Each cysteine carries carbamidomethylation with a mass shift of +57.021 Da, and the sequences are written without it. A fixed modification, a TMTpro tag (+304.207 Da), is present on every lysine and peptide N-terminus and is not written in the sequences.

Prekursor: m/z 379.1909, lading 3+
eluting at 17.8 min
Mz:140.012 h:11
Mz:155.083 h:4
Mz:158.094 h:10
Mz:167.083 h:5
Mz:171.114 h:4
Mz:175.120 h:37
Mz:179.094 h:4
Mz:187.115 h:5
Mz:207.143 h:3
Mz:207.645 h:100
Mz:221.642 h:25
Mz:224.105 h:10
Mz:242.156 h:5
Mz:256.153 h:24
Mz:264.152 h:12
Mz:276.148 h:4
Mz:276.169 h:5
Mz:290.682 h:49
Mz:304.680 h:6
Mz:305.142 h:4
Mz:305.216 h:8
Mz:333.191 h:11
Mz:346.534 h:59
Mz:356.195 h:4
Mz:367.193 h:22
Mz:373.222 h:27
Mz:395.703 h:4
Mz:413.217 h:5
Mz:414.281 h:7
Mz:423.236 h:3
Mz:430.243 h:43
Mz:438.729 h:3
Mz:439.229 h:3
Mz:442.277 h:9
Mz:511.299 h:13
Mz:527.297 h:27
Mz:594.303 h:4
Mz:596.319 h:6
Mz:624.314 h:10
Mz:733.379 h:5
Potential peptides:
#1 HS(ph)PGPTR | 0.99
PTMs: phosphorylation on S2 | Molecular formula: C39[13C]7H76N13[15N]2O16P | Theoretical neutral mass: 1134.5508 Da | Intensity explained: 58% | Bond coverage: 6 of 6 | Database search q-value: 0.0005 | Measured neutral mass: 1134.551 Da | Residues the ladder does not order: none
Matched peaks:
Mz:140.012 h:11 ion:none
Mz:155.083 h:4 ion:int PG
Mz:158.094 h:10 ion:y1-NH3
Mz:167.083 h:5 ion:none
Mz:171.114 h:4 ion:none
Mz:175.120 h:37 ion:y1
Mz:179.094 h:4 ion:none
Mz:187.115 h:5 ion:y3^2
Mz:207.143 h:3 ion:none
Mz:207.645 h:100 ion:none
Mz:221.642 h:25 ion:b1^2
Mz:224.105 h:10 ion:none
Mz:242.156 h:5 ion:none
Mz:256.153 h:24 ion:b2-H3PO4^2
Mz:264.152 h:12 ion:y5^2
Mz:276.148 h:4 ion:none
Mz:276.169 h:5 ion:y2
Mz:290.682 h:49 ion:none
Mz:304.680 h:6 ion:b3-H3PO4^2
Mz:305.142 h:4 ion:b2^2
Mz:305.216 h:8 ion:whole tag
Mz:333.191 h:11 ion:b4-H3PO4^2
Mz:346.534 h:59 ion:prec-H3PO4^3
Mz:356.195 h:4 ion:y3-NH3
Mz:367.193 h:22 ion:none
Mz:373.222 h:27 ion:y3
Mz:395.703 h:4 ion:none
Mz:413.217 h:5 ion:y4-NH3
Mz:414.281 h:7 ion:a1
Mz:423.236 h:3 ion:none
Mz:430.243 h:43 ion:y4
Mz:438.729 h:3 ion:none
Mz:439.229 h:3 ion:none
Mz:442.277 h:9 ion:b1
Mz:511.299 h:13 ion:b2-H3PO4
Mz:527.297 h:27 ion:y5
Mz:594.303 h:4 ion:none
Mz:596.319 h:6 ion:y6-H3PO4
Mz:624.314 h:10 ion:none
Mz:733.379 h:5 ion:none

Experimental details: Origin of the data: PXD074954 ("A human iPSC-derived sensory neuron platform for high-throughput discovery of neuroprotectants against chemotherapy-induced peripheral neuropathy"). organism=Homo sapiens. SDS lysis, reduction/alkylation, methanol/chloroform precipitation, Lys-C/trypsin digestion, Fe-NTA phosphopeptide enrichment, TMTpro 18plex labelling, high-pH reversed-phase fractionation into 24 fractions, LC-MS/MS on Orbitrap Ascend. The sample: run type: fraction series; extract: Fe-NTA phosphopeptide enrichment; fraction: 19. Proteins were proteolysed with trypsin. Acquired on Orbitrap Ascend with HCD.